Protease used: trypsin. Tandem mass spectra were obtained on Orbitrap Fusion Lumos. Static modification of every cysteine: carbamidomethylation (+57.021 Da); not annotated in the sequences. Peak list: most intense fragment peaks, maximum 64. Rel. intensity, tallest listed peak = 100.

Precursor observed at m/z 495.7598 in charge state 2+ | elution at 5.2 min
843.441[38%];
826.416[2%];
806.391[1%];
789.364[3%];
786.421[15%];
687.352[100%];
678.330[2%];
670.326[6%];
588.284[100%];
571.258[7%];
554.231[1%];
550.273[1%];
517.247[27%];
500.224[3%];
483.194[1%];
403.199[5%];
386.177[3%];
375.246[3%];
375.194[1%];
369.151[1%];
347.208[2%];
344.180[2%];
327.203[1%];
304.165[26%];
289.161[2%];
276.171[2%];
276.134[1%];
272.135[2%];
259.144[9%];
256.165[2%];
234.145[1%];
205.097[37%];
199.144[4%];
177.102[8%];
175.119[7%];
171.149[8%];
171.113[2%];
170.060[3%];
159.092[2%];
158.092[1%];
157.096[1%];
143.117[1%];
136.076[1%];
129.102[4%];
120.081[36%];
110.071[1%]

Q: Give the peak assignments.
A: 175.119: y1, 289.161: y2, 403.199: y3, 517.247: y4, 588.284: y5, 687.352: y6, 344.180: y6^2+, 786.421: y7, 843.441: y8, 205.097: b2, 304.165: b3, 158.092: y1-17, 272.135: y2-17, 386.177: y3-17, 500.224: y4-17, 571.258: y5-17, 670.326: y6-17, 826.416: y8-17, 177.102: a2, 276.171: a3, 129.102: internal GV-28, 143.117: internal VA-28, 157.096: internal GV, 171.113: internal VA, 171.149: internal VV-28, 199.144: internal VV, 256.165: internal GVV, 327.203: internal GVVA, 120.081: imm. F

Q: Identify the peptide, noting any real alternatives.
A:
- FGVVANNNR (prob. 99%)